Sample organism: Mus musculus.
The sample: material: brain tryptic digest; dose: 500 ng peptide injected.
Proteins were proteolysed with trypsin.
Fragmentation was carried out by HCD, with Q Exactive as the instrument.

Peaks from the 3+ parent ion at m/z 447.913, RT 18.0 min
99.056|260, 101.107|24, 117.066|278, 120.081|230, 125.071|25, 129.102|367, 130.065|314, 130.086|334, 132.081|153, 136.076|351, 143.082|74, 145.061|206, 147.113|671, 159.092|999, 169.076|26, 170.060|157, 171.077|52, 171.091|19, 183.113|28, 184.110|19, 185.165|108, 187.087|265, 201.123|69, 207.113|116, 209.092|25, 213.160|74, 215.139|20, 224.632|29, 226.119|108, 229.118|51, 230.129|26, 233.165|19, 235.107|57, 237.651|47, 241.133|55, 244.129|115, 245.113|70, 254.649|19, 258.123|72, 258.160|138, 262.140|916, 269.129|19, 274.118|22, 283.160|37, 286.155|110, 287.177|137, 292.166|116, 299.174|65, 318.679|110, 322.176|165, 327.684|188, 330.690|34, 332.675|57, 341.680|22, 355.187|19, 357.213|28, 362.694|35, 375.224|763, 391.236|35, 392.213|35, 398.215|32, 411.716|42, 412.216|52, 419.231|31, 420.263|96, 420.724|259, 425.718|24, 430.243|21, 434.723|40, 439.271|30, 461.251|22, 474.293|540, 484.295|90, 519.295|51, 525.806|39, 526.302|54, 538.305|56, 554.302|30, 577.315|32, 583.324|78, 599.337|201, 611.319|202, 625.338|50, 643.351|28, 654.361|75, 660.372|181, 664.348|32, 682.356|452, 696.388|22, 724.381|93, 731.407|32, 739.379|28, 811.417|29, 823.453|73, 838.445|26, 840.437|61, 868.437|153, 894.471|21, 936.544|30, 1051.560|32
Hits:
1. GSFK[Dimethyl]YAWVLDK (confidence 90%)
Molecular formula: C66H96N14O16 | Theoretical neutral mass: 1340.7129 Da | Share of listed intensity explained: 72% | Bonds covered: 9 of 10 | Order taken from the database: G1-S2
Assignments:
* 101.107 = imm(K)
* 117.066 = a2
* 120.081 = imm(F)
* 129.102 = y1-H2O
* 130.086 = y1-NH3
* 136.076 = imm(Y)
* 145.061 = b2
* 147.113 = y1
* 159.092 = imm(W)
* 185.165 = VL-CO internal
* 201.123 = LD-CO internal
* 207.113 = SF-CO internal
* 213.160 = VL internal
* 224.632 = b4 2+
* 229.118 = LD internal
* 230.129 = AW-CO internal
* 235.107 = SF internal
* 237.651 = y4 2+
* 244.129 = y2-H2O
* 245.113 = y2-NH3
* 258.123 = AW internal
* 258.160 = WV-CO internal
* 262.140 = y2
* 274.118 = b3-H2O
* 286.155 = WV internal
* 322.176 = y5-NH3 2+
* 330.690 = y5 2+
* 332.675 = b6-H2O 2+
* 341.680 = b6 2+
* 357.213 = y3-H2O
* 375.224 = y3
* 391.236 = SFK[Dimethyl] internal
* 425.718 = b7-H2O 2+
* 430.243 = b4-H2O
* 434.723 = b7 2+
* 474.293 = y4
* 525.806 = y8 2+
* 538.305 = FK[Dimethyl]YA internal
* 554.302 = SFK[Dimethyl]Y internal
* 577.315 = K[Dimethyl]YAW internal
* 583.324 = a5
* 599.337 = y9 2+
* 611.319 = b5
* 643.351 = y5-NH3
* 654.361 = a6
* 660.372 = y5
* 664.348 = b6-H2O
* 682.356 = b6
* 731.407 = y6
* 840.437 = a7
* 868.437 = b7
* 894.471 = y7